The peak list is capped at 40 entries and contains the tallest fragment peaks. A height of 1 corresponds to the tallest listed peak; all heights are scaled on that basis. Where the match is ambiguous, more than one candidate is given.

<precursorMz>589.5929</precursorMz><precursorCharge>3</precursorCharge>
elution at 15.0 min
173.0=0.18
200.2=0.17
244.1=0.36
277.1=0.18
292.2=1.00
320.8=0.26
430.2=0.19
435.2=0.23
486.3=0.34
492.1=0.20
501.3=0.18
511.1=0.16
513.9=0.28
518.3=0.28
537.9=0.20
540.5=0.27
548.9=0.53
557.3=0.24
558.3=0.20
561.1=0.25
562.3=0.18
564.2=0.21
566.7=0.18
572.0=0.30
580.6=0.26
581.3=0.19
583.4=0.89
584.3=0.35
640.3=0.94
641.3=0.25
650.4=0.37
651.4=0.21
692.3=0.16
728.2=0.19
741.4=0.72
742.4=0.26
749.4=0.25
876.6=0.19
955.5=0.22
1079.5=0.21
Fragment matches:
244.1 y2+
486.3 y5+
583.4 y6+
292.2 y6++
640.3 y7+
320.8 y7++
741.4 y8+
492.1 y11++
277.1 b2+
435.2 b4+
955.5 b9+
513.9 b10++
564.2 b11++ or b5-H2O+
584.3 y6+ iso1
742.4 y8+ iso1
Putative peptide: M(ox)EGTFSDGNATGPGGQPK 99%
Chemical formula: C72H111N21O29S
Explained intensity: 53%
Species: Ruminiclostridium cellulolyticum

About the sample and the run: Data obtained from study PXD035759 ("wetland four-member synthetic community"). Conditions of this sample: organism: Ruminiclostridium cellulolyticum + Desulfovibrio vulgaris + Methanospirillum hungatei + Methanosaeta concilii; strain: H10 + Hildenborough + JF-1 + GP6; material: cells (quad-culture cell pellet); medium: modified VM medium with 10 g/L cellulose. Proteins were subjected to digestion with trypsin. Mass spectrometer LTQ Orbitrap Elite, fragmentation HCD. Expect fragment mass errors of up to 0.5 m/z.